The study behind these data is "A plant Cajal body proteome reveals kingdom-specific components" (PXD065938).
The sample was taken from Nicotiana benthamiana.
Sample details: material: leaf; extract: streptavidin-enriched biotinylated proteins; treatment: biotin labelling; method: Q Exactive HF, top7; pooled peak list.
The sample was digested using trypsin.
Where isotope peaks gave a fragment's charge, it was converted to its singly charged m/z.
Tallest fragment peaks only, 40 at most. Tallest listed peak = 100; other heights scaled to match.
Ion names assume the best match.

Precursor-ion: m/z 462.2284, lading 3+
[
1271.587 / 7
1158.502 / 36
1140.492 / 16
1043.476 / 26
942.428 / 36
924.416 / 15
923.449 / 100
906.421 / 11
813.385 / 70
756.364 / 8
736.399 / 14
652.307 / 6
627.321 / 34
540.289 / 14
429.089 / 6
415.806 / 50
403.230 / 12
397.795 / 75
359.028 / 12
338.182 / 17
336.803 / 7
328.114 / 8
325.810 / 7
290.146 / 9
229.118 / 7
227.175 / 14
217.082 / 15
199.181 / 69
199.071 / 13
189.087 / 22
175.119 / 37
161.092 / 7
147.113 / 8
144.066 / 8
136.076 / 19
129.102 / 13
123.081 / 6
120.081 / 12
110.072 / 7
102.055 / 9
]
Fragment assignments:
102.06 → E immonium
110.07 → H immonium
175.12 → y1
189.09 → internal DT-CO
199.07 → internal DT-H2O
199.18 → a2
217.08 → internal DT
227.18 → b2
229.12 → internal LD
290.15 → y2
338.18 → internal SHL
403.23 → y3
540.29 → y4
627.32 → y5
756.36 → y6
813.39 → y7
924.42 → y8-H2O
942.43 → y8
1043.48 → y9
1140.49 → y10-H2O
1158.50 → y10
1271.59 → y11
Best match: LLDTEGESHLDR - near certain
Mods: none; Formula: C57H93N17O23; Theoretical neutral mass: 1383.6630 Da; Measured neutral mass: 1383.663 Da